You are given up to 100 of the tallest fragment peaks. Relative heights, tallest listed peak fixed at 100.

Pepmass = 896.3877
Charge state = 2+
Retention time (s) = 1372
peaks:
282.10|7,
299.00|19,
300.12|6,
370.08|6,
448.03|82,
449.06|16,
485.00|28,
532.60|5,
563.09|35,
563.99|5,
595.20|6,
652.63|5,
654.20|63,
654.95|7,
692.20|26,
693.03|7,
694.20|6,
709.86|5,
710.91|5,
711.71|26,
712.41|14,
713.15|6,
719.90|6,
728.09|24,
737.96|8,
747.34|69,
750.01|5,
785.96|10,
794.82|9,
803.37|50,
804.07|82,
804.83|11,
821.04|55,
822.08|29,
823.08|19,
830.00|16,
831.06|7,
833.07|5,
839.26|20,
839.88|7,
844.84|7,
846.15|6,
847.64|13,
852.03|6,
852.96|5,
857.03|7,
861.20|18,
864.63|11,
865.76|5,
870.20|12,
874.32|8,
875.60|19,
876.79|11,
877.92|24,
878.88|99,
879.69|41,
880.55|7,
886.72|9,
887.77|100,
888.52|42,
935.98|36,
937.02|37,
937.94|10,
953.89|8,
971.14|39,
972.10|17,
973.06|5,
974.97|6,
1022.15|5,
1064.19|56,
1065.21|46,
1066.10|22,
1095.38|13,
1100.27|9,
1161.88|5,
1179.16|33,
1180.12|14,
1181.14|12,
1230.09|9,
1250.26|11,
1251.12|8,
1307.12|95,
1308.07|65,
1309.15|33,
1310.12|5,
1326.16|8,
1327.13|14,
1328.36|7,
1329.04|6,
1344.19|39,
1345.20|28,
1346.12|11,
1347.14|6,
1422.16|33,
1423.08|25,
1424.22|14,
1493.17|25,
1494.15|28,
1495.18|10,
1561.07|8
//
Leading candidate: NALADGADKDEEDSEGR (confidence 0.99)
PTMs: none
Formula: C69H110N22O34
Monoisotopic mass: 1790.7555 Da
Backbone bonds with an ion: 12 of 16
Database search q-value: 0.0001
Precursor neutral mass: 1790.761 Da
Assigned peaks: 299.00 b3, 370.08 b4, 448.03 y4, 449.06 y4 isotope, 485.00 b5, 532.60 y9 2+, 563.09 y5, 563.99 y5 isotope, 595.20 b7-H2O, 654.20 y12 2+, 692.20 y6, 693.03 y6 isotope, 710.91 b8-NH3, 711.71 y13 2+, 728.09 b8, 747.34 y14 2+, 803.37 y15 2+, 821.04 y7, 822.08 y7 isotope, 839.26 y16 2+ or b9-NH3, 935.98 y8, 971.14 b10, 972.10 b10 isotope, 1064.19 y9, 1065.21 y9 isotope, 1100.27 b11, 1179.16 y10, 1180.12 y10 isotope, 1250.26 y11, 1251.12 y11 isotope, 1307.12 y12, 1308.07 y12 isotope, 1326.16 b13-H2O, 1327.13 b13-NH3, 1344.19 b13, 1345.20 b13 isotope, 1422.16 y13, 1423.08 y13 isotope, 1493.17 y14, 1494.15 y14 isotope

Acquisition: Protease for the digest: trypsin. For these spectra the fragmentation method was CID. Fragment masses are of low resolution, good to about 0.5 m/z.